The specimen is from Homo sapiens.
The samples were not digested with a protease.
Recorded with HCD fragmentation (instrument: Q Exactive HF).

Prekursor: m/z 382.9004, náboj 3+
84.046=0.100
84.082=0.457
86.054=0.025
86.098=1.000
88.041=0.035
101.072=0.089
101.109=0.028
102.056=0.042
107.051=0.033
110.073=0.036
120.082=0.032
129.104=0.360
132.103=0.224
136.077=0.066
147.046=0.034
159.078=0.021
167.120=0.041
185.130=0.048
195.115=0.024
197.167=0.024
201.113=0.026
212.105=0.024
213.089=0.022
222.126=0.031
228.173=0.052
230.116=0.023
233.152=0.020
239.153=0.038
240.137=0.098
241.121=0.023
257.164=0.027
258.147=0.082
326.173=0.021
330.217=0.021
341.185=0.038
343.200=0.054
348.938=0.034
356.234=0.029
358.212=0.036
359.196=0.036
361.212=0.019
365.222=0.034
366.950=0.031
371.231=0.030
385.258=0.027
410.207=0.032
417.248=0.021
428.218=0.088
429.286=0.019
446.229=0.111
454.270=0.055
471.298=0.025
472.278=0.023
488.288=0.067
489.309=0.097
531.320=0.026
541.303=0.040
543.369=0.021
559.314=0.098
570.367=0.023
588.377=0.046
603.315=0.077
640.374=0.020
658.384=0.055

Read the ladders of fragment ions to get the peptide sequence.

Precursor at m/z 382.9004 and 3+, hence neutral mass 1145.679 Da.

y ions read from the C-terminal end; the starting point is water plus a proton (19.018):
y1 132.103: +113.085 = L/I
y2 233.152: +101.049 = T
y3 361.212: +128.060 = Q
y4 489.309: +128.097 = K
y5 588.377: +99.068 = V
Mass difference, last y ion to MH+: 558.31 = a gap (residues unknown)

Take a proton (1.007) as the start and read the b series from the N-terminus:
b2 258.147: +257.140 = a gap (could be E + K, or R + T, in either order)
b3 359.196: +101.049 = T
b4 446.229: +87.033 = S
b5 559.314: +113.085 = L/I
b6 658.384: +99.070 = V

Sequence with mass gaps: <257.140>TSLVKQTL. L is written for L/I.

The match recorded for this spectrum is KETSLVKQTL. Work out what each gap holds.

KE accounts for the 257.140 gap (calc. 257.138).
Its calculated mass is 1145.666 Da, and the precursor gives 1145.679.

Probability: 0.99
Fragment ions:
84.046 imm. E-H2O
84.082 imm. K-NH3
86.098 imm. L/I
101.072 imm. Q
101.109 a1
102.056 imm. E
132.103 y1
212.105 internal QT-H2O
228.173 internal VK
230.116 internal QT
233.152 y2
240.137 b2-H2O
241.121 b2-NH3
257.164 internal KQ
258.147 b2
341.185 b3-H2O
343.200 y3-H2O
356.234 internal VKQ
358.212 internal KQT
359.196 b3
361.212 y3
428.218 b4-H2O
446.229 b4
471.298 y4-H2O
472.278 y4-NH3
489.309 y4
531.320 a5
541.303 b5-H2O
559.314 b5
570.367 y5-H2O
588.377 y5
640.374 b6-H2O
658.384 b6